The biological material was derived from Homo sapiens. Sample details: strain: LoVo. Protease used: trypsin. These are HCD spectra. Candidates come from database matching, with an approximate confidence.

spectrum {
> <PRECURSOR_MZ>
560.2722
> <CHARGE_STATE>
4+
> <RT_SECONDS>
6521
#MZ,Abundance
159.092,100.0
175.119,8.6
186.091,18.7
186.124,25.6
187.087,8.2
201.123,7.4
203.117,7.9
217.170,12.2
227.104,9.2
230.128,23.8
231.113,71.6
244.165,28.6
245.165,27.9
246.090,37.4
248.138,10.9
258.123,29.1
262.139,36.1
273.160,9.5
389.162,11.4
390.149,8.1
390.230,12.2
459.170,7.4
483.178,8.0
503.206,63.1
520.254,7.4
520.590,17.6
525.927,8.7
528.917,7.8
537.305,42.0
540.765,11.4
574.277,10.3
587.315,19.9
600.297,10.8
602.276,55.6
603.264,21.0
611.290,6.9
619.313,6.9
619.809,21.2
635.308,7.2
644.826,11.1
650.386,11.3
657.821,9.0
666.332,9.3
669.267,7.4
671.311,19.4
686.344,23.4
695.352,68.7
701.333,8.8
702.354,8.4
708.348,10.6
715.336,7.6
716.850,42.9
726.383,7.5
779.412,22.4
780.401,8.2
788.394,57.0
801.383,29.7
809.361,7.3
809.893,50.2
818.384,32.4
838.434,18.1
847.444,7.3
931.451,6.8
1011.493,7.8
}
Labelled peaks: y2 at 262.139, y3 at 390.230, y4 at 537.305, y5 at 650.386, y9²⁺ at 587.315, y10²⁺ at 644.826, y11²⁺ at 695.352, y12²⁺ at 788.394, y12³⁺ at 525.927, y11-H2O²⁺ at 686.344, internal-TDHE at 483.178, imm(W) at 159.092
Top candidate: [+43.0058]-QFMNVWTDHEKEIFKDK (fair); QFMNVWTDHEK[+43.0058]EIFKDK (speculative)
The site of the modification is ambiguous.
Protein's organism: Homo sapiens
Observed mass: 2237.060 Da